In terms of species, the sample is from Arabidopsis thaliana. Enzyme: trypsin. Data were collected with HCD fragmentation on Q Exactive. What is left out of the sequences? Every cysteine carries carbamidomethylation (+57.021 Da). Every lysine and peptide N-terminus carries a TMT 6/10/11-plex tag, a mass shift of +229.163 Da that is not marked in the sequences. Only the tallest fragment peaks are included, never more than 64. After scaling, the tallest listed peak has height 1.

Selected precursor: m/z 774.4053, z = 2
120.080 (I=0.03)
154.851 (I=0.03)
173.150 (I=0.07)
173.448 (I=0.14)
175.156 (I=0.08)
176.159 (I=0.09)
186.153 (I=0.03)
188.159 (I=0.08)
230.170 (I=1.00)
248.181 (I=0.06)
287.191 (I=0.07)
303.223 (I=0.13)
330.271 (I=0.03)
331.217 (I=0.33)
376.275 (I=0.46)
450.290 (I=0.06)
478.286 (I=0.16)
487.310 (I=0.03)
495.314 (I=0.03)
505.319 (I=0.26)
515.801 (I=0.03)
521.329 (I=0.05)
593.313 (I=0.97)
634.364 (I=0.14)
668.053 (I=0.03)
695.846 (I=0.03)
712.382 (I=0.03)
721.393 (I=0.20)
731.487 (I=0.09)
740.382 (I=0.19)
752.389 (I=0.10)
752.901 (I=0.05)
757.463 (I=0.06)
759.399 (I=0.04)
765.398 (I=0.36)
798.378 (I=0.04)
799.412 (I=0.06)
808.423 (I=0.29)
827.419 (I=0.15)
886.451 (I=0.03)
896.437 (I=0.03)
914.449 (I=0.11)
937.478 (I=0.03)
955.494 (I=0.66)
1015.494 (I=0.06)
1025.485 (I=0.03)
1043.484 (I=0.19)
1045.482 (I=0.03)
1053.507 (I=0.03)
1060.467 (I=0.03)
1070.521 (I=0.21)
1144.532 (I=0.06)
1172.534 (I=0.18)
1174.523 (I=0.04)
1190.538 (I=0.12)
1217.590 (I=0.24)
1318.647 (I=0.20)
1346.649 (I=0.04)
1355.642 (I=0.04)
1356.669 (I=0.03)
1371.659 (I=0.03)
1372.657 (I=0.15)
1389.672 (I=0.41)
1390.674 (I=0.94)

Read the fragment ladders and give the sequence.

The precursor is at m/z 774.4053, its charge is 2+, and its neutral mass is 1546.796 Da.

The y series is read from the C-terminus and starts from water plus a proton (19.018):
y1 376.275: +357.257 = K(+229.16)
y2 505.319: +129.044 = E
y3 634.364: +129.045 = E
y4 721.393: +87.029 = S
y5 808.423: +87.030 = S
y6 955.494: +147.071 = F
y7 1070.521: +115.027 = D
y8 1217.590: +147.069 = F
Subtracting the last y ion from MH+: 330.21 = T with the terminal +229.16

With a proton (1.007) as the starting point, the b ladder from the N-terminus reads:
b1 331.217: +330.210 = T with the terminal +229.16
b2 478.286: +147.069 = F
b3 593.313: +115.027 = D
b4 740.382: +147.069 = F
b5 827.419: +87.037 = S
b6 914.449: +87.030 = S
b7 1043.484: +129.035 = E
b8 1172.534: +129.050 = E
Mass difference, last b ion to MH+ minus H2O: 357.26 = K(+229.16)

The matched peptide reads TFDFSSEEK and has a calculated mass of 1546.792 Da.

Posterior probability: 99%
Matched peaks:
* 120.080 = Imm-F
* 230.170 = whole tag
* 303.223 = a1+
* 331.217 = b1+
* 376.275 = y1+
* 450.290 = a2+
* 478.286 = b2+
* 487.310 = y2-H2O+
* 505.319 = y2+
* 593.313 = b3+
* 634.364 = y3+
* 712.382 = a4+
* 721.393 = y4+
* 740.382 = b4+
* 765.398 = prec-H2O++
* 808.423 = y5+
* 827.419 = b5+
* 886.451 = a6+
* 896.437 = b6-H2O+
* 914.449 = b6+
* 937.478 = y6-H2O+
* 955.494 = y6+
* 1015.494 = a7+
* 1025.485 = b7-H2O+
* 1043.484 = b7+
* 1070.521 = y7+
* 1144.532 = a8+
* 1172.534 = b8+
* 1217.590 = y8+